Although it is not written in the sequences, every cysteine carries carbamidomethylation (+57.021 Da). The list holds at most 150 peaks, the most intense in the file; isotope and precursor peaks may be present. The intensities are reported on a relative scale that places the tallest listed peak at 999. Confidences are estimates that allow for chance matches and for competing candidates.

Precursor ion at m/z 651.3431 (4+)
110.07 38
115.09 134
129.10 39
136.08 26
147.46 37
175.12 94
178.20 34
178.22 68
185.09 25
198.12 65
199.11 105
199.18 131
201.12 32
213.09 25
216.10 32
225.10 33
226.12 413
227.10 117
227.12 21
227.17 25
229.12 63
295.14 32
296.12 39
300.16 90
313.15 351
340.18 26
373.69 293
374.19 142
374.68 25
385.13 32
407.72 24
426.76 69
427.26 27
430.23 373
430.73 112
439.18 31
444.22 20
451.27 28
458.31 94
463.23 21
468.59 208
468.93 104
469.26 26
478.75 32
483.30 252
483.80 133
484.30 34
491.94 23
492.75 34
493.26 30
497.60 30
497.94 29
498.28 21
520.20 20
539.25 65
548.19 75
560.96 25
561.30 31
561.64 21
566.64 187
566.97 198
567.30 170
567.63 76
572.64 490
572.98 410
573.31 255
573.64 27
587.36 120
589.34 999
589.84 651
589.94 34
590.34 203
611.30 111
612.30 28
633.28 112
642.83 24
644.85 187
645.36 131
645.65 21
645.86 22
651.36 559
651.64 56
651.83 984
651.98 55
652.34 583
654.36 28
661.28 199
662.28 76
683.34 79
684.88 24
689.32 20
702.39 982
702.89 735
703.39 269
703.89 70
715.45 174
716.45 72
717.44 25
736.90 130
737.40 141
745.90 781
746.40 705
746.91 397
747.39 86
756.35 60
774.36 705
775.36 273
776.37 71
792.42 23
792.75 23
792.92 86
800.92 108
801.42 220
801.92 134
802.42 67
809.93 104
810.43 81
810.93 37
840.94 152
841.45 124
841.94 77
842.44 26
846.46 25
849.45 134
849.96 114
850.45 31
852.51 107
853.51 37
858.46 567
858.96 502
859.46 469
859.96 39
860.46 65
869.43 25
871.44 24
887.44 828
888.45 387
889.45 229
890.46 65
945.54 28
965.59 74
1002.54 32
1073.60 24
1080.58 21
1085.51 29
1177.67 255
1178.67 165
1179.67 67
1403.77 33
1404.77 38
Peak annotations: 175.12: y1, 458.31: y4, 587.36: y5, 715.45: y6, 852.51: y7, 426.76: y7^2, 965.59: y8, 483.30: y8^2, 1177.67: y10, 589.34: y10^2, 1403.77: y12, 702.39: y12^2, 468.59: y12^3, 745.90: y13^2, 497.60: y13^3, 809.93: y14^2, 858.46: y15^2, 572.64: y15^3, 227.17: b2, 451.27: b4, 611.30: b5, 774.36: b6, 887.44: b7, 444.22: b7^2, 492.75: b8^2, 644.85: y11-H2O^2, 736.90: y13-H2O^2, 800.92: y14-H2O^2, 801.42: y14-NH3^2, 849.45: y15-H2O^2, 756.35: b6-H2O, 869.43: b7-H2O, 199.18: a2, 859.46: a7, 185.09: internal SP, 198.12: internal PQ-CO, 199.11: internal PE-CO, 201.12: internal IS, 213.09: internal PD, 216.10: internal QS, 225.10: internal SH, 226.12: internal PQ, 227.10: internal PE, 229.12: internal DL, 295.14: internal PQS-H2O, 313.15: internal PQS, 385.13: internal SHC, 439.18: internal PEPD, 463.23: internal PDLH, 539.25: internal PQSPE, 548.19: internal SHCY, 689.32: internal PEPDLH, 110.07: immonium H, 136.08: immonium Y, 227.12: internal PQ+i, 427.26: y7^2+i, 468.93: y12^3+i, 469.26: y12^3+2i, 483.80: y8^2+i, 484.30: y8^2+2i, 493.26: b8^2+i, 497.94: y13^3+i, 498.28: y13^3+2i, 572.98: y15^3+i, 573.31: y15^3+2i, 573.64: y15^3+3i, 589.84: y10^2+i, 590.34: y10^2+2i, 612.30: b5+i, 645.36: y11-H2O^2+i, 645.86: y11-H2O^2+2i, 702.89: y12^2+i, 703.39: y12^2+2i, 703.89: y12^2+3i, 716.45: y6+i, 737.40: y13-H2O^2+i, 746.40: y13^2+i, 746.91: y13^2+2i, 775.36: b6+i, 776.37: b6+2i, 801.92: y14-NH3^2+i, 802.42: y14-NH3^2+2i, 810.43: y14^2+i, 810.93: y14^2+2i, 849.96: y15-H2O^2+i, 850.45: y15-H2O^2+2i, 853.51: y7+i, 858.96: y15^2+i, 860.46: a7+i, 888.45: b7+i, 889.45: b7+2i, 890.46: b7+3i, 1178.67: y10+i, 1179.67: y10+2i, 1404.77: y12+i
Potential peptides:
- LISHCYIPQSPEPDLHKEALVR (prob. 0.99)
Formula: C116H184N32O34S
Bonds covered: 15 of 21
Precursor neutral mass: 2601.343 Da
Residues the ladder does not order: S3-H4, P11-E12, P13-D14, A19-V21

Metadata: The sample: run type: standard; material: synthetic tryptic peptide pool. Spectra from Orbitrap Fusion ETD, fragmentation method HCD. Source: synthetic peptides.